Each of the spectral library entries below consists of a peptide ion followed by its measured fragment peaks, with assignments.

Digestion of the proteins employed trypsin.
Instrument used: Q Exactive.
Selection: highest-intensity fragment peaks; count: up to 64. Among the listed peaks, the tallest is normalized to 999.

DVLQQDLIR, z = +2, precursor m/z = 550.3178
mass=885.54;height=232 = y7
mass=793.39;height=263
mass=772.44;height=264 = y6
mass=755.39;height=120 = y6-NH3
mass=730.43;height=140
mass=715.41;height=90
mass=646.32;height=265
mass=644.38;height=435 = y5
mass=613.32;height=144
mass=612.27;height=166
mass=576.31;height=127
mass=523.73;height=75
mass=508.21;height=96
mass=492.82;height=98 = y8(2+)
mass=470.24;height=106
mass=430.16;height=82
mass=401.25;height=87
mass=379.17;height=95
mass=358.21;height=93
mass=354.69;height=127
mass=353.22;height=89
mass=341.26;height=82
mass=340.19;height=82
mass=322.62;height=82
mass=300.13;height=84
mass=294.16;height=193
mass=293.13;height=72
mass=290.64;height=95
mass=288.21;height=508 = y2
mass=288.14;height=87
mass=271.18;height=106 = y2-NH3
mass=259.15;height=75
mass=252.14;height=128
mass=250.14;height=84
mass=244.10;height=89
mass=239.18;height=71
mass=228.14;height=72
mass=227.18;height=88
mass=217.09;height=96
mass=215.11;height=72 = b2
mass=213.13;height=143
mass=207.12;height=158
mass=200.11;height=75
mass=197.13;height=175
mass=190.10;height=95
mass=187.11;height=999 = a2
mass=186.14;height=172
mass=185.17;height=139
mass=183.11;height=188
mass=175.13;height=159 = y1
mass=169.11;height=121
mass=166.10;height=75
mass=157.14;height=88
mass=142.09;height=78
mass=136.08;height=161
mass=129.07;height=126
mass=127.06;height=87
mass=113.07;height=94
mass=112.05;height=115
mass=110.07;height=92
mass=105.07;height=133
mass=101.08;height=88 = immonium Q
mass=86.10;height=194 = immonium L/I
mass=84.05;height=95 = immonium Q-NH3
Assignment confidence: 0.99

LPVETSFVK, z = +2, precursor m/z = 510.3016
mass=906.52;height=972
mass=906.50;height=360 = y8
mass=890.50;height=182
mass=888.44;height=251
mass=809.46;height=848 = y7
mass=756.40;height=201 = b7-H2O
mass=754.43;height=196
mass=720.36;height=255
mass=710.39;height=661 = y6
mass=692.37;height=351 = y6-H2O
mass=668.32;height=182
mass=664.42;height=301
mass=633.33;height=484
mass=615.33;height=224
mass=546.27;height=374
mass=518.28;height=219
mass=514.26;height=201 = PVETS internal
mass=481.28;height=228
mass=480.30;height=365 = y4
mass=465.20;height=360 = ETSF internal
mass=460.27;height=246
mass=452.23;height=365
mass=437.22;height=611
mass=417.23;height=876
mass=410.22;height=274
mass=405.25;height=297
mass=402.19;height=201
mass=393.26;height=219 = y3
mass=391.07;height=237
mass=390.23;height=260
mass=373.21;height=219
mass=342.15;height=292
mass=337.15;height=424
mass=329.10;height=201
mass=318.15;height=529
mass=301.18;height=242
mass=289.17;height=228
mass=276.14;height=196
mass=266.15;height=233
mass=246.19;height=611 = y2
mass=228.14;height=187
mass=217.14;height=297
mass=213.16;height=214
mass=211.15;height=274 = b2
mass=211.09;height=260
mass=199.13;height=224
mass=197.14;height=324
mass=187.04;height=265
mass=186.09;height=228
mass=183.16;height=999 = a2
mass=177.00;height=278
mass=175.12;height=524
mass=173.11;height=260
mass=171.12;height=278
mass=171.10;height=255
mass=169.14;height=301
mass=158.09;height=401
mass=157.07;height=342
mass=147.11;height=388 = y1
mass=136.07;height=370
mass=134.05;height=205
mass=120.09;height=410 = immonium F
mass=118.09;height=205
mass=115.09;height=342
Assignment confidence: 0.99

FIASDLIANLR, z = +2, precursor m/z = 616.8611
mass=1000.58;height=80
mass=972.56;height=726 = y9
mass=969.56;height=71
mass=928.52;height=130
mass=901.52;height=246 = y8
mass=871.45;height=78
mass=814.49;height=171 = y7
mass=780.42;height=96
mass=757.43;height=85
mass=756.48;height=89
mass=747.44;height=120
mass=715.42;height=103
mass=712.41;height=176
mass=699.46;height=128 = y6
mass=696.38;height=105
mass=653.44;height=86
mass=641.37;height=178
mass=602.32;height=114
mass=586.37;height=178 = y5
mass=572.31;height=156
mass=557.32;height=99
mass=537.32;height=87
mass=530.36;height=406
mass=529.35;height=231
mass=502.25;height=114
mass=491.29;height=86
mass=490.84;height=119
mass=489.27;height=71
mass=478.28;height=101
mass=473.29;height=167 = y4
mass=472.33;height=97
mass=426.21;height=90
mass=399.29;height=72
mass=358.14;height=89
mass=352.21;height=114
mass=342.21;height=74 = DLI internal
mass=332.20;height=304 = b3
mass=300.16;height=88
mass=288.21;height=151 = y2
mass=284.20;height=165
mass=262.16;height=130
mass=261.17;height=340 = b2
mass=257.20;height=88
mass=245.14;height=105
mass=243.10;height=75
mass=233.17;height=999 = a2
mass=229.12;height=111 = DL internal
mass=228.14;height=99 = NL internal
mass=225.12;height=170
mass=215.15;height=74
mass=213.16;height=80
mass=205.10;height=74
mass=200.12;height=88
mass=199.18;height=81
mass=187.11;height=173
mass=175.12;height=209 = y1
mass=147.12;height=78
mass=145.06;height=80
mass=120.08;height=420 = a1
mass=118.09;height=76
mass=112.06;height=97
mass=102.06;height=100
mass=101.07;height=84
mass=86.10;height=187
Assignment confidence: 0.99